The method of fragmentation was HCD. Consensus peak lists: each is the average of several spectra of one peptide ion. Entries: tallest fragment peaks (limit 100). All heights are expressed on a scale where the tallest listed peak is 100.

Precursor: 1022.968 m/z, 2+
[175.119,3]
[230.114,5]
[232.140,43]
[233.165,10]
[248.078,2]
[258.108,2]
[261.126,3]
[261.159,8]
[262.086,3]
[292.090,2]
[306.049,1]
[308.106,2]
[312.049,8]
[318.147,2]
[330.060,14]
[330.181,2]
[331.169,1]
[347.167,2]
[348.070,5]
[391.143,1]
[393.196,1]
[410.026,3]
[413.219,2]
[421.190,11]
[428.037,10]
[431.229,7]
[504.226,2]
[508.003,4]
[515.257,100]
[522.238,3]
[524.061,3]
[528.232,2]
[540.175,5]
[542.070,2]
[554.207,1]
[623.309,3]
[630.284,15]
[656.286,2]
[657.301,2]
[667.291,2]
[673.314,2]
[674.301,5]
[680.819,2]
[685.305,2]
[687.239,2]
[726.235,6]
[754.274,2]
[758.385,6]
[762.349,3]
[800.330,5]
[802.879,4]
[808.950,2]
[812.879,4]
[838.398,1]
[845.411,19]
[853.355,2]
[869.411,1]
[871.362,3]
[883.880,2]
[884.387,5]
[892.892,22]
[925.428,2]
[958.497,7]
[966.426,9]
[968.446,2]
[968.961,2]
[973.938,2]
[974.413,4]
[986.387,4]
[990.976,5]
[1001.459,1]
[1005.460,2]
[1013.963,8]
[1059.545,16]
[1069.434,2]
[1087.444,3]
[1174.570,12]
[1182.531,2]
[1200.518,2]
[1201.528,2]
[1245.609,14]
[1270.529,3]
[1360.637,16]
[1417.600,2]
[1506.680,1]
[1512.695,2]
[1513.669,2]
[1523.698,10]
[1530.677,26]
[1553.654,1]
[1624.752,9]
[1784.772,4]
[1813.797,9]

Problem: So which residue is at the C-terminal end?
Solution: R, arginine.

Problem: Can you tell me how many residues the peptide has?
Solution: 18 residues.

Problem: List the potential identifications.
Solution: IFC[Carbamidomethyl]TYDADTLSKDPADGR
Confidence: almost certain
Other candidates: -

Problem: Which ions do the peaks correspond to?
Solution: y5 = 515.257 | y2 = 232.140 | b13 = 1530.677 | y16²⁺ = 892.892 | y8 = 845.411 | y10 = 1059.545 | y13 = 1360.637 | y6 = 630.284 | y12 = 1245.609 | y11 = 1174.570 | b3 = 421.190 | a2 = 233.165 | y14 = 1523.698 | y17²⁺ = 966.426 | y15 = 1624.752 | b16 = 1813.797 | precursor-H2O²⁺ = 1013.963 | b2 = 261.159 | y9 = 958.497 | y7 = 758.385 | b6 = 800.330 | internal C[Carbamidomethyl]TYD = 540.175 | y16-NH3²⁺ = 884.387 | y16 = 1784.772 | b8 = 986.387 | y15²⁺ = 812.879 | b4 = 522.238 | y14²⁺ = 762.349 | y1 = 175.119 | internal C[Carbamidomethyl]T = 262.086 | b7 = 871.362 | y12²⁺ = 623.309 | b9 = 1087.444 | y3 = 347.167 | b9-H2O = 1069.434 | y16-H2O²⁺ = 883.880 | a5 = 657.301 | b4-H2O = 504.226 | b13-NH3 = 1513.669 | y13²⁺ = 680.819 | b5 = 685.305 | internal FC[Carbamidomethyl] = 308.106 | b7-H2O = 853.355 | b5-H2O = 667.291 | b10+i = 1201.528 | b10 = 1200.518 | a3 = 393.196 | y14-NH3 = 1506.680